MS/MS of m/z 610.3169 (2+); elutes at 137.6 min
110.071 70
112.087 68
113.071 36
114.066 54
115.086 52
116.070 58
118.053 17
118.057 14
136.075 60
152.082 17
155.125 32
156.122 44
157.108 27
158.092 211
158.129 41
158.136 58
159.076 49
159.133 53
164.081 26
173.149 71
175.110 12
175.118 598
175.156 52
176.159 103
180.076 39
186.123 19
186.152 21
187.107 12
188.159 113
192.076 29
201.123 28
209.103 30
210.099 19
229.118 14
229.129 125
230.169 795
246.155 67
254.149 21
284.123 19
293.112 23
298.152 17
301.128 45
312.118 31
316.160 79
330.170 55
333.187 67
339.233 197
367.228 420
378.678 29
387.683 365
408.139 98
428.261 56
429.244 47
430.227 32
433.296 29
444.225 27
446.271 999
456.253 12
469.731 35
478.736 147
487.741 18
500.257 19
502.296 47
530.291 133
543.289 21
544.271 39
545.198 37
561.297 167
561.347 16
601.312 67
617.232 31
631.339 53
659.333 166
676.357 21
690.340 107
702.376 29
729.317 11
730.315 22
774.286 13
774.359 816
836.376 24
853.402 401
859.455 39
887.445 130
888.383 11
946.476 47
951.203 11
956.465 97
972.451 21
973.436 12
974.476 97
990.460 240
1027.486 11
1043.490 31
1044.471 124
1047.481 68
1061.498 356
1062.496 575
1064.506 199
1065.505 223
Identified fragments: imm. H at 110.071 | imm. R-NH3 at 112.087 | imm. Y at 136.075 | y(1)-H2O at 157.108 | y(1)-NH3 at 158.092 | internal SA at 159.076 | y(1) at 175.118 | internal LS at 201.123 | internal DL at 229.118 | y(2)-NH3 at 229.129 | cleaved tag at 230.169 | y(2) at 246.155 | internal YE at 293.112 | y(3)-NH3 at 316.160 | y(3) at 333.187 | a(1) at 339.233 | b(1) at 367.228 | b(4)-H2O^2 at 378.678 | b(4)^2 at 387.683 | internal YED at 408.139 | y(4)-H2O at 428.261 | y(4)-NH3 at 429.244 | b(5)^2 at 444.225 | y(4) at 446.271 | b(6)-H2O^2 at 478.736 | b(6)^2 at 487.741 | a(2) at 502.296 | b(2) at 530.291 | y(5)-H2O at 543.289 | y(5)-NH3 at 544.271 | y(5) at 561.297 | p-H2O^2 at 601.312 | a(3) at 631.339 | b(3) at 659.333 | y(6) at 690.340 | b(4) at 774.359 | y(7)-NH3 at 836.376 | y(7) at 853.402 | b(5) at 887.445 | a(6) at 946.476 | b(6)-H2O at 956.465 | b(6) at 974.476
Likeliest peptide: [TMT6plex]-HYEDLSAR
Probability: 99%
Elemental formula: C50[13C]4H83N14[15N]O17; Monoisotopic mass: 1218.6196 Da; Source protein: Nucleoside diphosphate kinase (CHLRE_16g650550v5, A8J9H8); Order not shown by the fragments: none

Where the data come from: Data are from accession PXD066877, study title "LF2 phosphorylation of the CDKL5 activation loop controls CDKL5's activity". Source organism: Chlamydomonas reinhardtii. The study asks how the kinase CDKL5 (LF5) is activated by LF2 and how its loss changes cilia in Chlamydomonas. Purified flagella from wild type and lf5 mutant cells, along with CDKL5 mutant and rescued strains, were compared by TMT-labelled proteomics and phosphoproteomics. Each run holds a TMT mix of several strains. Recorded for this sample: method: TMT 6-plex, Q Exactive Plus. Protease used: trypsin. The spectra were recorded with HCD fragmentation.